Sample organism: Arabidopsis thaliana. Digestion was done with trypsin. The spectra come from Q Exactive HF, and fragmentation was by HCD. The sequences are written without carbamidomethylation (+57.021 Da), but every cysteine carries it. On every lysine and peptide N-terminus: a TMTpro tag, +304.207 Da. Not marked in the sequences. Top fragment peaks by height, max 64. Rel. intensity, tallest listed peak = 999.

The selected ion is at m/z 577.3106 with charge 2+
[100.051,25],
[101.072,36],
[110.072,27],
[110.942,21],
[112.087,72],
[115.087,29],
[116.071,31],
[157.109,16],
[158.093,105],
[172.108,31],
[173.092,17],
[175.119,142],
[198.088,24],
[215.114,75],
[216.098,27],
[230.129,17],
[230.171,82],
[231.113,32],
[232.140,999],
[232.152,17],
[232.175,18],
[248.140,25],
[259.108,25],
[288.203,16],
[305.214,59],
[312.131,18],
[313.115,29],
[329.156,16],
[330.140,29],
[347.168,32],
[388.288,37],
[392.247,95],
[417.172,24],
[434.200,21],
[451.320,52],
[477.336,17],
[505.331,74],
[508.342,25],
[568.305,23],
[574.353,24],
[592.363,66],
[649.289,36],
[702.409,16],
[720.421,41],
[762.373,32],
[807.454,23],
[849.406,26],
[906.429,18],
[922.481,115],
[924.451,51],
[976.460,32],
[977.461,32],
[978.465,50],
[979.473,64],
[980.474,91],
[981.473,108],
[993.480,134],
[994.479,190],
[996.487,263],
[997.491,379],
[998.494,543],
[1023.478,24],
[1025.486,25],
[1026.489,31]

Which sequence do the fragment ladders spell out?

Given a precursor m/z of 577.3106 and a charge of 2+, the neutral mass equals 1152.607 Da.

Reading from the C-terminal end, the y series starts at water plus a proton (19.018):
y1 175.119: +156.101 = R
y2 232.140: +57.021 = G
y3 347.168: +115.028 = D
y4 434.200: +87.032 = S
y6 649.289: +215.089 = a gap that may be N + T, or Q + S (this step gives no order)
y7 762.373: +113.084 = L/I
The last y ion falls 391.24 short of MH+, which corresponds to S with the terminal +304.21

b ions, from the N-terminus, starting at a proton (1.007):
b1 392.247: +391.240 = S with the terminal +304.21
b2 505.331: +113.084 = L/I
b3 592.363: +87.032 = S
b4 720.421: +128.058 = Q
b5 807.454: +87.033 = S
b6 922.481: +115.027 = D
The last b ion falls 213.12 short of MH+ minus water, which corresponds to a gap that may be G + R, or N + V (this step gives no order)

The matching peptide is SLSQSDGR; 1152.606 Da is its calculated mass. Caveat: nothing in these steps tells L from I.

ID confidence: 99%
What each peak is:
ion	m/z
immonium Q	101.072
immonium R-NH3	112.087
y1-H2O	157.109
y1-NH3	158.093
y1	175.119
SQ-H2O internal	198.088
y2-NH3	215.114
SQ internal	216.098
y2	232.140
whole tag	305.214
y3-H2O	329.156
y3-NH3	330.140
y3	347.168
b1	392.247
y4-NH3	417.172
y4	434.200
a2	477.336
b2	505.331
precursor-H2O 2+	568.305
b3-H2O	574.353
b3	592.363
y6	649.289
b4-H2O	702.409
b4	720.421
y7	762.373
b5	807.454
b6	922.481